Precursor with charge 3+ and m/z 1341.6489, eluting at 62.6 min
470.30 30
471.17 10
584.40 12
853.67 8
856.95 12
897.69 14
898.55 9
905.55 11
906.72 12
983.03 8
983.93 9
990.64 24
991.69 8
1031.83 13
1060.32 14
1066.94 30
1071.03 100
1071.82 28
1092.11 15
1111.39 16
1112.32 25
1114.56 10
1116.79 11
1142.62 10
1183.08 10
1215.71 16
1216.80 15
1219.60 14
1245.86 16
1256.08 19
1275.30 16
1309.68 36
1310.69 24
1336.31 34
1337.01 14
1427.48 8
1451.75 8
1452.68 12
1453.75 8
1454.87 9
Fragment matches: y4 at 470.30, y5 +N at 584.40, b21²⁺ at 1219.60, b29³⁺ at 1114.56, b12-H2O at 1309.68, y22-H2O²⁺ or y33³⁺ at 1275.30, y4 isotope at 471.17, b12-H2O isotope at 1310.69
Sequence: SLAGQDQEEQKLEQETQQPLRAVEDEQMTVNPPEK
Certainty: uncertain, 60%

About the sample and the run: The sample was prepared from Mus musculus. The sample: strain: TX1072 female embryonic stem cell line or derived clone; material: embryonic stem cell nuclear extract; extract: anti-FLAG immunoprecipitation, on-bead digest. The proteins had been digested by trypsin. The instrument in this experiment was Orbitrap Fusion; ions were fragmented by HCD. Low-resolution MS/MS; allow 0.5 m/z on fragment masses.